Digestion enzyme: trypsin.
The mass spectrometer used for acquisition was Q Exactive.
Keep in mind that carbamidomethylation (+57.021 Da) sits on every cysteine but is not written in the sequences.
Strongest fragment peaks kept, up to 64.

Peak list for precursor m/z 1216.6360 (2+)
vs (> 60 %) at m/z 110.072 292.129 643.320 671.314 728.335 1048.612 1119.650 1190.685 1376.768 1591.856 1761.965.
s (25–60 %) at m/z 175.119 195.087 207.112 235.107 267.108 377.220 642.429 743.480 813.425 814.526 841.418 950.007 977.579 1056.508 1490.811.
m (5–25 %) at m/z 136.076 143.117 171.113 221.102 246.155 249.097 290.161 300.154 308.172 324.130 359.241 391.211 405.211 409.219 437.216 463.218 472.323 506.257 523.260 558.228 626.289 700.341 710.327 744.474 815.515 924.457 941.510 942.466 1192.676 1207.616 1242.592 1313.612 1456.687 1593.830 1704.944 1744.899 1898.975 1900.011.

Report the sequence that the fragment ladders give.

From precursor m/z 1216.6360 and charge 2+, the neutral mass comes to 2431.257 Da.

y ions in order from the C-terminus, measured from water plus a proton (19.018):
y1 175.119: +156.101 = R
y2 246.155: +71.036 = A
y3 359.241: +113.086 = L/I
y4 472.323: +113.082 = L/I
y6 642.429: +170.106 = a gap that could be A + V, or G + L/I
y7 743.480: +101.051 = T
y9 977.579: +234.099 = a gap that could be A + Y, or F + S, or H + P
y10 1048.612: +71.033 = A
y11 1119.650: +71.038 = A
y12 1190.685: +71.035 = A
y13 1376.768: +186.083 = W
y14 1490.811: +114.043 = N
y15 1591.856: +101.045 = T
y16 1704.944: +113.088 = L/I
y17 1761.965: +57.021 = G
Spacing between the final y ion and MH+: 670.30 = a gap (residues unknown)

Beginning at a proton (1.007), read the b ions from the N-terminus:
b2 235.107: +234.100 = a gap that could be A + Y, or F + S, or H + P
b3 292.129: +57.022 = G
b4 405.211: +113.082 = L/I
b6 671.314: +266.103 = a gap that could be E + H
b7 728.335: +57.021 = G
b8 841.418: +113.083 = L/I
b9 942.466: +101.048 = T
b10 1056.508: +114.042 = N
b11 1242.592: +186.084 = W
b12 1313.612: +71.020 = A

These singly charged ions give only part of the sequence: [gap 234.100]GL[gap 266.103]GLTNWAAA[gap 234.099]T[gap 170.106]LLAR. L is written for L/I.

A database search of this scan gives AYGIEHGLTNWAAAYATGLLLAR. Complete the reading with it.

234.100: AY, 234.100 by calculation
266.103: EH, 266.102 by calculation
234.099: YA, 234.100 by calculation
170.106: GL, 170.106 by calculation
Peptide mass: 2431.265 Da (calculated).

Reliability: almost certain, 99%
Interpreted peaks:
m/z 110.072: immonium H
m/z 136.076: immonium Y
m/z 143.117: internal GI-28
m/z 171.113: internal GI
m/z 175.119: y1
m/z 195.087: internal HG
m/z 207.112: a2
m/z 235.107: b2
m/z 246.155: y2
m/z 249.097: internal EH-18
m/z 267.108: internal EH
m/z 292.129: b3
m/z 300.154: internal GIE
m/z 308.172: internal HGL
m/z 324.130: internal EHG
m/z 359.241: y3
m/z 377.220: a4
m/z 405.211: b4
m/z 409.219: internal HGLT
m/z 437.216: internal GIEH
m/z 463.218: internal YGIE
m/z 472.323: y4
m/z 642.429: y6
m/z 643.320: a6
m/z 671.314: b6
m/z 700.341: a7
m/z 710.327: b7-18
m/z 728.335: b7
m/z 743.480: y7
m/z 813.425: a8
m/z 841.418: b8
m/z 941.510: y18-17^2
m/z 942.466: b9
m/z 950.007: y18^2
m/z 977.579: y9
m/z 1048.612: y10
m/z 1056.508: b10
m/z 1119.650: y11
m/z 1190.685: y12
m/z 1242.592: b11
m/z 1313.612: b12
m/z 1376.768: y13
m/z 1490.811: y14
m/z 1591.856: y15
m/z 1704.944: y16
m/z 1761.965: y17